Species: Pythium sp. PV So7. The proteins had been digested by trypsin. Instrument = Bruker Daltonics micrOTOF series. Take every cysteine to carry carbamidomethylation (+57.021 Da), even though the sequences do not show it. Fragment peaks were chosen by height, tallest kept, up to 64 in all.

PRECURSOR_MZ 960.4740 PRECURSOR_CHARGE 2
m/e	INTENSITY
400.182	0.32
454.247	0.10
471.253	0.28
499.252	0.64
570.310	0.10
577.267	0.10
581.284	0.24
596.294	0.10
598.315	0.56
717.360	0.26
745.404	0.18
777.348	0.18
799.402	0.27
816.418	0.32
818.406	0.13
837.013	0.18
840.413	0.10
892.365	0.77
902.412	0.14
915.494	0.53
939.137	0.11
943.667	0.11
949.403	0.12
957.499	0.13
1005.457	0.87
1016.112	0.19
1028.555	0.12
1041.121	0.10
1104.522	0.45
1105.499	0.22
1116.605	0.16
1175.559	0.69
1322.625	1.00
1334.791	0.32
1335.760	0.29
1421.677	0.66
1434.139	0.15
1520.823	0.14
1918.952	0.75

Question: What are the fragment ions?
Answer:
577.267,y(5)
777.348,y(7) +AE
892.365,y(8) +D
1005.457,y(9) +L
1104.522,y(10) +V
1175.559,y(11) +A
1322.625,y(12) +F
1421.677,y(13) +V
400.182,b(4)
499.252,b(5) +V
598.315,b(6) +V
816.418,b(8) +FA
915.494,b(9) +V
581.284,b(6)-NH3
799.402,b(8)-NH3

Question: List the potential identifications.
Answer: ANDVVVFAVLDAEEGESR
Match confidence: very high

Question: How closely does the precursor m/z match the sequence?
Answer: Referenced to the computed m/z of 960.4709, the error is +3.2 ppm.

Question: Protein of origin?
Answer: Protein disulfide-isomerase (P43SY_001307, A0AAD5QAS2, Pythium insidiosum), residues 156 to 173.